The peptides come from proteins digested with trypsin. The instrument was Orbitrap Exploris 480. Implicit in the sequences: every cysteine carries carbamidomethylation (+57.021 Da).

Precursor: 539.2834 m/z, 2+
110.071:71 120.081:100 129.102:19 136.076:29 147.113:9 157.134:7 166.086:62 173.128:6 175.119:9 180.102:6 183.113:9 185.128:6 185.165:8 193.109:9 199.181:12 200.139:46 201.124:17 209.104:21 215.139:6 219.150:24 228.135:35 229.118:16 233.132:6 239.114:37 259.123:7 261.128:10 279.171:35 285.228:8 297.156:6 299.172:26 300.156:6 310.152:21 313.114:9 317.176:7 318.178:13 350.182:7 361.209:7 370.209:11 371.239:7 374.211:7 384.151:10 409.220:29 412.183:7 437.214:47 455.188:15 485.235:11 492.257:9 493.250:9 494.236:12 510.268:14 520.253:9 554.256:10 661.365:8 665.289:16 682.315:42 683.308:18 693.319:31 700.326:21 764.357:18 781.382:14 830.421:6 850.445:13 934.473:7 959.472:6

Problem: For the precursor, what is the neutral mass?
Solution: 1076.552 Da, obtained as 2 × (m/z − 1.00728).

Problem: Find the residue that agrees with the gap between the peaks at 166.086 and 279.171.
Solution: The match is leucine or isoleucine (L/I): gap 113.085, residue mass 113.084.

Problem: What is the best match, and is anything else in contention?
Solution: NLAADGGTVLF 99%

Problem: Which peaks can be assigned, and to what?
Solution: 120.081 -> imm(F); 166.086 -> y(1)+; 200.139 -> a(2)+; 228.135 -> b(2)+; 279.171 -> y(2)+; 299.172 -> b(3)+; 370.209 -> b(4)+; 485.235 -> b(5)+; 682.315 -> b(8)-H2O+; 700.326 -> b(8)+; 781.382 -> b(9)-H2O+

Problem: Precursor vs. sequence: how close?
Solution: Error in ppm: +1.9 (calculated m/z 539.2824).

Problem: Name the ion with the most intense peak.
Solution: m/z 120.081, ion imm(F), the immonium ion of phenylalanine.

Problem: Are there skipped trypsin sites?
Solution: None present.

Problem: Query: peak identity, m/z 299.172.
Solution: m/z 299.172 corresponds to b(3)+, i.e. the first 3 residues (NLA), charge 1+.